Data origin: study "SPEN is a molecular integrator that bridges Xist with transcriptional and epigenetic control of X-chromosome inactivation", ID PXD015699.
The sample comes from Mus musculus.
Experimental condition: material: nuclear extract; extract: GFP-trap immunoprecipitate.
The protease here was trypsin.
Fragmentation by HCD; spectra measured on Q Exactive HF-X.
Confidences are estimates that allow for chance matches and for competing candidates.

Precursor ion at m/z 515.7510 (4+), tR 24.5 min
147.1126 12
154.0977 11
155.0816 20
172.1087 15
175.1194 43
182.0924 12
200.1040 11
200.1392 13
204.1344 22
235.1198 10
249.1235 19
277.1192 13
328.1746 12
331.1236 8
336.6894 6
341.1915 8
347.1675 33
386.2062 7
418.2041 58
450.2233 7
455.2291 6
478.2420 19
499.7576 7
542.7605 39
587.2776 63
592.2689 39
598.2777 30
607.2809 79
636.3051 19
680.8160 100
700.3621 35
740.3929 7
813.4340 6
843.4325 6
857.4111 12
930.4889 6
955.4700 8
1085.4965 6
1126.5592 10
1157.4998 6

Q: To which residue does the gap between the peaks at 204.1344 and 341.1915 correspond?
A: Observed difference: 137.0571. Matching residue: histidine (H). Residue mass: 137.0589.

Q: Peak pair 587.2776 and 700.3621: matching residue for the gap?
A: Measured gap 113.0845 versus residue mass 113.0841: a match to leucine or isoleucine (L/I).

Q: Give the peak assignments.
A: 147.1126 is y1; 200.1392 is b2; 204.1344 is y2; 249.1235 is FE-CO internal; 277.1192 is FE internal; 331.1236 is ESN internal; 341.1915 is y3; 386.2062 is b4; 478.2420 is y8++; 542.7605 is y9++; 587.2776 is b6; 598.2777 is y10-H2O++; 607.2809 is y10++; 680.8160 is y11++; 700.3621 is b7; 955.4700 is y8

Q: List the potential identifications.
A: AKGESNIFEESQERNHGK
Confidence in the match: 99%

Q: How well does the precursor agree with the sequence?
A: theoretical_mz=515.7503; error=+1.5 ppm.

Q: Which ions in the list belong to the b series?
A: b2, b4, b6 and b7.

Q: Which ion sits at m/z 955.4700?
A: The annotation at m/z 955.4700 is y8, which stands for the last 8 residues (SQERNHGK), charge 1+.

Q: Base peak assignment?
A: It is y11++ at m/z 680.8160: the last 11 residues (FEESQERNHGK), charge 2+.